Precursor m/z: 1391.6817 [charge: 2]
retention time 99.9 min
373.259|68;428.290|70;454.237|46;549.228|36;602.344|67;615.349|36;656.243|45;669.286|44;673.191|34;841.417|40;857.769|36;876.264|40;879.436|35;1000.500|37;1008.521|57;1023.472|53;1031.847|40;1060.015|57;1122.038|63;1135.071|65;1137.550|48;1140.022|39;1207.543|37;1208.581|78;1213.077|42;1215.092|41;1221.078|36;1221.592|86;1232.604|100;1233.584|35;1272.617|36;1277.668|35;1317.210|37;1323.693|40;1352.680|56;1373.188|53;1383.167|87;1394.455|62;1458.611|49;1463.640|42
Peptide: not identified
Measured neutral mass: 2781.349 Da

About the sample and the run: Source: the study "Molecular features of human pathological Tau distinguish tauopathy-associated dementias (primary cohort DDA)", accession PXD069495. Species sampled: Homo sapiens. Recorded for this sample: material: cerebral cortex; clinical group: Alzheimer disease; extract: sarkosyl-insoluble fraction. Cleaved with trypsin. Measurements were performed with timsTOF Pro as the instrument.